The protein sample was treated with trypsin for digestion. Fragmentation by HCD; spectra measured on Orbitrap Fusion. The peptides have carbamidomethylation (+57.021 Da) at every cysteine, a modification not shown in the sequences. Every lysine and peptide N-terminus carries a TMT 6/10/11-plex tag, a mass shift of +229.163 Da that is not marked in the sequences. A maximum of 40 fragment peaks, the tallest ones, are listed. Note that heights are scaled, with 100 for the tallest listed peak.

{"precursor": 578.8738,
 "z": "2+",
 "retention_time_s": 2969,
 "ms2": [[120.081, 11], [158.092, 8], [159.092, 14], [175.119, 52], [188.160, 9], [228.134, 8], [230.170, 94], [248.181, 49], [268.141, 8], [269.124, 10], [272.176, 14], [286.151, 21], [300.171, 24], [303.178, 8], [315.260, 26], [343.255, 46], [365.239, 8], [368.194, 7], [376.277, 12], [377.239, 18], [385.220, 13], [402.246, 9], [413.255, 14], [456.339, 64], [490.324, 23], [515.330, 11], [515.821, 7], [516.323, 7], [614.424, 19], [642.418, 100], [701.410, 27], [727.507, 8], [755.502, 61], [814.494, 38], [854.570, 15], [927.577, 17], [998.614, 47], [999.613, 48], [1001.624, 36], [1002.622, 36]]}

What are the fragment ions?
158.092 y1-NH3, 159.092 W immonium, 175.119 y1, 228.134 VQ internal, 230.170 intact tag, 272.176 LW-CO internal, 286.151 y2-NH3, 300.171 LW internal, 303.178 y2, 315.260 a1, 343.255 b1, 385.220 y3-NH3, 402.246 y3, 413.255 LWI internal, 456.339 b2, 515.330 y4, 614.424 a3, 642.418 b3, 701.410 y5, 727.507 a4, 755.502 b4, 814.494 y6, 854.570 b5

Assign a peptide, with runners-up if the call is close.
LLWIVQR
Chance of being right: 0.99
Competing matches: -

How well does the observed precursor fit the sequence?
The error is 0.0 ppm, given a calculated m/z of 578.8738.

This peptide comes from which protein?
Leucine rich repeat and Ig domain containing 3 (Lingo3, A0ABK0LAU1), residues 589 to 595.

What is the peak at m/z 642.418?
The ion b3 gives the peak at m/z 642.418; it corresponds to the first 3 residues (LLW), charge 1+.

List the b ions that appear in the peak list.
b1, b2, b3, b4 and b5.